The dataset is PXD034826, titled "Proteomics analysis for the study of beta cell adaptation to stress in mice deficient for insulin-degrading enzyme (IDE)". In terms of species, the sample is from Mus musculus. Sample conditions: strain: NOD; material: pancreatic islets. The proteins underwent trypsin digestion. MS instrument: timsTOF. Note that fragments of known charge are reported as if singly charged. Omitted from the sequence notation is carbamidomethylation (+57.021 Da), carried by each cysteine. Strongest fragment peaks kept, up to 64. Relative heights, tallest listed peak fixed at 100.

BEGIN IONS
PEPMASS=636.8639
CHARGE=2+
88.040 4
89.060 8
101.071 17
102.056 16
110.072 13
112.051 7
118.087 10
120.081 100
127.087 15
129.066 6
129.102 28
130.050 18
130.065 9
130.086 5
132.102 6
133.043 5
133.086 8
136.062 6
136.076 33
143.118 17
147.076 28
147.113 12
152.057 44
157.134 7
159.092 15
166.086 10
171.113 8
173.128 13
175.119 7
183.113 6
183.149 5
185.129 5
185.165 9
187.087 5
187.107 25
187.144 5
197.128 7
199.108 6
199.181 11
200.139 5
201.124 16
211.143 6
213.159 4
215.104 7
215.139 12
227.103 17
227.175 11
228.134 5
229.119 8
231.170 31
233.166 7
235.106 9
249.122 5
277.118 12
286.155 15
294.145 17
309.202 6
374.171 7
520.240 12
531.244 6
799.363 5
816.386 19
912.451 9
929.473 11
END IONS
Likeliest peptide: VWINTSDIILV - high
PTMs: none | Elemental formula: C60H97N13O17 | Calculated monoisotopic mass: 1271.7125 Da | Precursor error: +0.6 ppm | Cleavages seen: 5 of 10
Labelled peaks: 231.170 -> y2; 816.386 -> b7; 286.155 -> b2; 159.092 -> Imm-W; 929.473 -> b8; 118.087 -> y1; 912.451 -> b8-NH3; 799.363 -> b7-NH3; 213.159 -> y2-H2O; 88.040 -> Imm-D